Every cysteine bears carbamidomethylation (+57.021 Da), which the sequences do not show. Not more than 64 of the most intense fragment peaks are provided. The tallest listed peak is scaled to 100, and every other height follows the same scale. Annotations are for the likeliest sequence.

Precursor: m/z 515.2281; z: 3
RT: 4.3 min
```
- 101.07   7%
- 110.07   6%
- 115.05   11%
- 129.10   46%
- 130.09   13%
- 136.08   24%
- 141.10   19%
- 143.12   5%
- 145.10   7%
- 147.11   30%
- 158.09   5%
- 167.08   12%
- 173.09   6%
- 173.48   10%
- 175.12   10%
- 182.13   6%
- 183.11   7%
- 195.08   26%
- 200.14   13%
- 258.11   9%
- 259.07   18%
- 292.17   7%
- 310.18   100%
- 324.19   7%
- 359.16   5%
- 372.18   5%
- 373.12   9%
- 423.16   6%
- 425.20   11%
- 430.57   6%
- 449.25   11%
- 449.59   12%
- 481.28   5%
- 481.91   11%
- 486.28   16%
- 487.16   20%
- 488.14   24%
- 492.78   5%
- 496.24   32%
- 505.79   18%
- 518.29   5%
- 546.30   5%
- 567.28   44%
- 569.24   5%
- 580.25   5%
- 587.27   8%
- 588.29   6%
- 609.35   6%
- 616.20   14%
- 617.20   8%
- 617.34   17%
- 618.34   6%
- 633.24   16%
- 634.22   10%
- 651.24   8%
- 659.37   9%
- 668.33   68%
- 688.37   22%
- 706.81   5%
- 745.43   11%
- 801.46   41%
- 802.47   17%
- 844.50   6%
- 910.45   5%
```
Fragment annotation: 147.11 [y1] | 310.18 [y2] | 425.20 [y3] | 496.24 [y4] | 567.28 [y5] | 668.33 [y6] | 129.10 [y1-H2O] | 130.09 [y1-NH3] | 292.17 [y2-H2O] | 259.07 [b2-NH3] | 373.12 [b3-NH3] | 487.16 [b4-H2O] | 488.14 [b4-NH3] | 616.20 [b5-H2O] | 101.07 [a1] | 145.10 [internal-TA-CO] | 173.09 [internal-TA] | 258.11 [internal-AAD] | 359.16 [internal-TAAD] | 372.18 [internal-EK[GG]] | 136.08 [imm Y]
Interpretation: QM[Oxidation]NDEK[GG]TAADYK - almost certain
Mods: oxidation on M2 and a diglycine remnant of ubiquitin on K6 | Formula: C62H98N18O26S | Precursor error: +0.3 ppm | Backbone bonds with an ion: 6 of 11 | Precursor neutral mass: 1542.662 Da | Order not fixed by the main ion series: Q1-K6

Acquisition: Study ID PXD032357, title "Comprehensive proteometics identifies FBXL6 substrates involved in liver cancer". The sample under study is from Mus musculus. Experimental condition: material: liver tissue; health: hepatocellular carcinoma. The enzyme used for digestion was trypsin. The measurements used Orbitrap Fusion as the mass spectrometer and HCD for fragmentation.